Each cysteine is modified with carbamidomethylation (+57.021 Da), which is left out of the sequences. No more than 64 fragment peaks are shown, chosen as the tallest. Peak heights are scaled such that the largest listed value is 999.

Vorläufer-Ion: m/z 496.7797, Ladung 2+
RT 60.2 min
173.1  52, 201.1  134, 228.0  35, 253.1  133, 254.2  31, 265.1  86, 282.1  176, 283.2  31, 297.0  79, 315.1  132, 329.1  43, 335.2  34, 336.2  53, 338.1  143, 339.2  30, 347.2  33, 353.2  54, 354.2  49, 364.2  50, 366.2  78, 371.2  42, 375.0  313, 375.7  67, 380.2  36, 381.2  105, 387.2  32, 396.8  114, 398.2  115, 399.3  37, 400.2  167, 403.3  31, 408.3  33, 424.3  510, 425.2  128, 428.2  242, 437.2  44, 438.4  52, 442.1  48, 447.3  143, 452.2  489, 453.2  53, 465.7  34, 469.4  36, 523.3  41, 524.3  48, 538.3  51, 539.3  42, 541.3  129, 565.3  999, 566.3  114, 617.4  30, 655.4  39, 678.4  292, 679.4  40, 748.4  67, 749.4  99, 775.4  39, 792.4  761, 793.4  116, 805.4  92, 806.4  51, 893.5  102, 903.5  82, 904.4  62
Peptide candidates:
#1 VTNLLNYR - 99%
Precursor error: -0.2 ppm
Matched intensity: 59%
Bond coverage: 6 of 7
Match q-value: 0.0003
Organism: Mesomycoplasma hyopneumoniae
Peak assignments:
173.1: a2
201.1: b2
297.0: b3-H2O
315.1: b3
338.1: y2
396.8: y6^2
400.2: a4
428.2: b4
447.3: y7^2
452.2: y3
453.2: y3 iso1
523.3: b5-H2O
524.3: b5-NH3
541.3: b5
565.3: y4
566.3: y4 iso1
655.4: b6
678.4: y5
679.4: y5 iso1
775.4: y6-NH3
792.4: y6
793.4: y6 iso1
893.5: y7

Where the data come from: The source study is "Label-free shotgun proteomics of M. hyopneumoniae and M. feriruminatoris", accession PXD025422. Species in the dataset: Mesomycoplasma hyopneumoniae 232 and Mycoplasma feriruminatoris. Experimental condition: strain: 232; material: cells; medium: Hayflick medium without glucose with 0.5% sodium pyruvate; time: 48 h growth. Digestion enzyme: trypsin. The instrument was LTQ Orbitrap Velos, and the fragmentation method was CID. The fragment scans are low resolution (about ±0.5 m/z).